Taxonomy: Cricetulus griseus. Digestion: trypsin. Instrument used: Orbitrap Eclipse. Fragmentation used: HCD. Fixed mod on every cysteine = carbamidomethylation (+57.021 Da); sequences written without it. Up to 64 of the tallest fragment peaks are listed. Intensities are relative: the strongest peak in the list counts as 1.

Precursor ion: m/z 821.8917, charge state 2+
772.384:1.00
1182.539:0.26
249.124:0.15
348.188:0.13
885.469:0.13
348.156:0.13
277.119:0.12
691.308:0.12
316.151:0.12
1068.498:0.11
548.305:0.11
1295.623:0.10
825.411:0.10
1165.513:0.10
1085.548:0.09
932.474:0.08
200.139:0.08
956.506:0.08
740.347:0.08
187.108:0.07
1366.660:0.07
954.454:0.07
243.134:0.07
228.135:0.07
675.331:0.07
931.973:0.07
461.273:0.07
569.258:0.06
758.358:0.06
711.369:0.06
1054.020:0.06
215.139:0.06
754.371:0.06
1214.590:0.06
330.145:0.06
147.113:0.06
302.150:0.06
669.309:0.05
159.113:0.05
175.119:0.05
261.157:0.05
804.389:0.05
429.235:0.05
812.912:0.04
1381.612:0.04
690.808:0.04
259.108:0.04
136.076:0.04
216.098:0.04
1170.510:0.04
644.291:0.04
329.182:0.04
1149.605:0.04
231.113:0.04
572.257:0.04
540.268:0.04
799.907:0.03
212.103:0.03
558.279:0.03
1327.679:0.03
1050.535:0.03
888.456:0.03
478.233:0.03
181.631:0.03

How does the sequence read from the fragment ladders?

A neutral mass of 1641.769 Da follows from the precursor at m/z 821.8917 with charge 2+.

y ions in order from the C-terminus, measured from water plus a proton (19.018):
y1 147.113: +128.095 = K
y2 261.157: +114.044 = N
y3 348.188: +87.031 = S
y4 461.273: +113.085 = L/I
y5 548.305: +87.032 = S
y6 711.369: +163.064 = Y
y7 825.411: +114.042 = N
y8 954.454: +129.043 = E
y9 1068.498: +114.044 = N
y10 1182.539: +114.041 = N
y11 1295.623: +113.084 = L/I
y12 1366.660: +71.037 = A
Beyond the last y ion, up to the whole peptide (MH+): 276.12 = possibly E + F

For the b series, read from the N-terminus and start from a proton (1.007):
b2 277.119: +276.112 = possibly E + F
b3 348.156: +71.037 = A

So far the sequence reads [276.112]ALNNENYSLSNK, with masses in place of the unread parts. L is written for L/I.

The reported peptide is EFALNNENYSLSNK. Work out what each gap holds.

EF weighs 276.111, for the gap of 276.112.
Calculated mass 1641.763 Da; observed 1641.769 Da.

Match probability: 99%
Assignments:
1182.54	y10
249.12	a2
348.19	y3
348.16	b3
277.12	b2
1068.50	y9
548.31	y5
1295.62	y11
825.41	y7
1165.51	y10-NH3
1366.66	y12
954.45	y8
461.27	y4
711.37	y6
330.15	b3-H2O
147.11	y1
261.16	y2
259.11	b2-H2O
136.08	immonium Y
478.23	internal NYSL